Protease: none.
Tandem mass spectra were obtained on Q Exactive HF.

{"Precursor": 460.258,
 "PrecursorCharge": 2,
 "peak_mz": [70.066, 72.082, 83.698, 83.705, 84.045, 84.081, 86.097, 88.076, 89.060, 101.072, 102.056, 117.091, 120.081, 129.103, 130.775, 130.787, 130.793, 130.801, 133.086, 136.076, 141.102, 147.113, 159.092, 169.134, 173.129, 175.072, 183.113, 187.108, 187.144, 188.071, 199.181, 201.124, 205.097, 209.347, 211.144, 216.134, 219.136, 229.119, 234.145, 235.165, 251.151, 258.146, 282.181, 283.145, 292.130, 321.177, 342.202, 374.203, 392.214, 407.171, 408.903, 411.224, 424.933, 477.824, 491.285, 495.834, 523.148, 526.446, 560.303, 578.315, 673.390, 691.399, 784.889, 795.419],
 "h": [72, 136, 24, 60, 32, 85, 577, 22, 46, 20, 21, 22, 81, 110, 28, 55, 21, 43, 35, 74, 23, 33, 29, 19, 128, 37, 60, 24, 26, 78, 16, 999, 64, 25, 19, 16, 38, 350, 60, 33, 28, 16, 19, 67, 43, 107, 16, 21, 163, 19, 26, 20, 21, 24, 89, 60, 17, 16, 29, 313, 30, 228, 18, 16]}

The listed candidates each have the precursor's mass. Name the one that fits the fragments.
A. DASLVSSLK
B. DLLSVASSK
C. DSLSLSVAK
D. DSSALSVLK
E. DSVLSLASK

B - DLLSVASSK.

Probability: 99%
Labelled peaks: y1 +K (147.113), y2 +S (234.145), y3 +S (321.177), y4 +A (392.214), y5 +V (491.285), y6 +S (578.315), y7 +L (691.399), b2 +DL (229.119), b3 +L (342.202), y1-H2O (129.103), y2-H2O (216.134), y4-H2O (374.203), y6-H2O (560.303), y7-H2O (673.390), b4-H2O (411.224), a2 (201.124), internal-SS (175.072), internal-SV (187.108), internal-SVA (258.146), imm V (72.082), imm K-NH3 (84.081), imm L/I (86.097)